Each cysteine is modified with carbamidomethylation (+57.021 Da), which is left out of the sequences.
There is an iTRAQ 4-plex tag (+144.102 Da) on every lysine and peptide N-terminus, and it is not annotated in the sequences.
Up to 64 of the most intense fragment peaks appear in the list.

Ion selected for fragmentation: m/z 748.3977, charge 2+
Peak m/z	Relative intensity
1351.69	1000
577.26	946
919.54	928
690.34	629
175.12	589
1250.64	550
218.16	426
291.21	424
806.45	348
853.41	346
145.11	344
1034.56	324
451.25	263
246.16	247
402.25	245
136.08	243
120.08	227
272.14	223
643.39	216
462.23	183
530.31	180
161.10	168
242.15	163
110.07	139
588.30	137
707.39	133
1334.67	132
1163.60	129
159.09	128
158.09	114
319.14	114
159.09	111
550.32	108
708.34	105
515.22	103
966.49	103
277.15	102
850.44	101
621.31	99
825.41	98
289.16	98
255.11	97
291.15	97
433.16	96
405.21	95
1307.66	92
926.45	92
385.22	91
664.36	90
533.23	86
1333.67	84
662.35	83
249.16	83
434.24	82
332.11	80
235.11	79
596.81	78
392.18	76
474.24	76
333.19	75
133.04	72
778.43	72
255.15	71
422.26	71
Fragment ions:
| m/z | ion |
|---|---|
| 175.12 | y1 |
| 289.16 | y2 |
| 402.25 | y3 |
| 530.31 | y4 |
| 643.39 | y5 |
| 806.45 | y6 |
| 919.54 | y7 |
| 1034.56 | y8 |
| 1163.60 | y9 |
| 1250.64 | y10 |
| 246.16 | b1 |
| 333.19 | b2 |
| 462.23 | b3 |
| 577.26 | b4 |
| 690.34 | b5 |
| 853.41 | b6 |
| 966.49 | b7 |
| 158.09 | y1-NH3 |
| 272.14 | y2-NH3 |
| 385.22 | y3-NH3 |
| 218.16 | a1 |
| 434.24 | a3 |
| 662.35 | a5 |
| 825.41 | a6 |
| 242.15 | LQ internal |
| 249.16 | LY-CO internal |
| 277.15 | LY internal |
| 332.11 | SED internal |
| 392.18 | DLY internal |
| 405.21 | YLQ internal |
| 136.08 | imm. Y |
| 145.11 | whole tag |
Peptide: TSEDLYLQLNR
ID confidence: 0.99
Modified residues: only the fixed ones
Monoisotopic mass: 1494.7800 Da
Error: +0.6 ppm
Intensity explained: 64%
Cleavages seen: 10 of 10
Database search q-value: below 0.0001
Source protein: Motile sperm domain-containing protein 2 (Mospd2, Q9CWP6)
Position in protein: 466-476
Precursor neutral mass: 1494.781 Da
Residues the ladder does not order: none

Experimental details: The sample derives from Mus musculus. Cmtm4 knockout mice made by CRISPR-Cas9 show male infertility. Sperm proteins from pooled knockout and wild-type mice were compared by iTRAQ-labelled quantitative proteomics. Sample details: material: sperm; itraq mix: Cmtm4 knockout and wild type. Peptides were generated by digestion with trypsin. The instrument was Q Exactive.